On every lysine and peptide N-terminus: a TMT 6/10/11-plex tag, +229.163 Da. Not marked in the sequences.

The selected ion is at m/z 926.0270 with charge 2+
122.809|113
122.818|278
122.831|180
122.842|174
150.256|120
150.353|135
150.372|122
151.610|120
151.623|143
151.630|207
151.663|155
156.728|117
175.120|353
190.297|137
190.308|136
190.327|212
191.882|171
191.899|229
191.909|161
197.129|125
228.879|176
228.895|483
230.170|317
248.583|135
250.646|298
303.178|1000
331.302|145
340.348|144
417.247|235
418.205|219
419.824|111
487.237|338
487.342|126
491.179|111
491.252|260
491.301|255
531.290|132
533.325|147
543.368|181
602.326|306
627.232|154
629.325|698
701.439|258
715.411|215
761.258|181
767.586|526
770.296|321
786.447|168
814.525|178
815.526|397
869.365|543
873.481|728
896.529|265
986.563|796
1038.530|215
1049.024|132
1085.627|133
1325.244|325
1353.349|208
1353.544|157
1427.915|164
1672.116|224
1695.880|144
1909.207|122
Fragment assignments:
175.120 → y1
417.247 → y3
629.325 → y5
543.368 → b3
701.439 → b5
814.525 → b6
602.326 → y11-H2O²⁺
230.170 → intact tag
Top hit: SLLSAIPVPDPDIER - 90%
Mods: only the fixed ones
Molecular formula: C80[13C]4H140N19[15N]O26
Precursor error: +2.3 ppm
Cleavages seen: 6 of 14
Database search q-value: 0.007
Stretches of unproven order: S1-L3, S4-A5, P7-D10, P11-D12, I13-E14

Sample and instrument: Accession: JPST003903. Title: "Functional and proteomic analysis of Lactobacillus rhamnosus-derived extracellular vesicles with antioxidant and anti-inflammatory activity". The sample originates from Lacticaseibacillus rhamnosus. The digesting enzyme was trypsin. The spectra were recorded with HCD fragmentation.